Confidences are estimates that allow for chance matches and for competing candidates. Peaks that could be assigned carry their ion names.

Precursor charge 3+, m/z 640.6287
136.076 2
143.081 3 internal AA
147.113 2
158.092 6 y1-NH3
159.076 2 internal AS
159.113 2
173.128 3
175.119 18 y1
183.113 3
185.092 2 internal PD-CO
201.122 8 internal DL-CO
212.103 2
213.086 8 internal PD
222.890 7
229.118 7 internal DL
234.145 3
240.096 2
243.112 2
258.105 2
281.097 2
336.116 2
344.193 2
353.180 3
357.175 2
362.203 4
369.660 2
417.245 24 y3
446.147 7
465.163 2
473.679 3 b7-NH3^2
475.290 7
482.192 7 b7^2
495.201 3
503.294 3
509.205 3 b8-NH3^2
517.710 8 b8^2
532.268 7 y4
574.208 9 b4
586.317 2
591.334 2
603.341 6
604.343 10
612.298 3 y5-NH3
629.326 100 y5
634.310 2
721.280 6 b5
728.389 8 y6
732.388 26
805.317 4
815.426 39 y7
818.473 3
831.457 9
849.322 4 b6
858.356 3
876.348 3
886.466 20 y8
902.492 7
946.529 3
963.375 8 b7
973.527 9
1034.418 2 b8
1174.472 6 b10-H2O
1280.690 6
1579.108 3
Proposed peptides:
1. C[Carbamidomethyl]FHQ[Deamidated]FQNAASVPDLER, weak

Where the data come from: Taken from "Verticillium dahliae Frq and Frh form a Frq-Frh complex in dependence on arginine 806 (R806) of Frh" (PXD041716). The sample was prepared from Verticillium dahliae JR2. Proteins were digested with trypsin. The mass spectrometer was Q Exactive HF. Note that fragments of known charge are reported as if singly charged.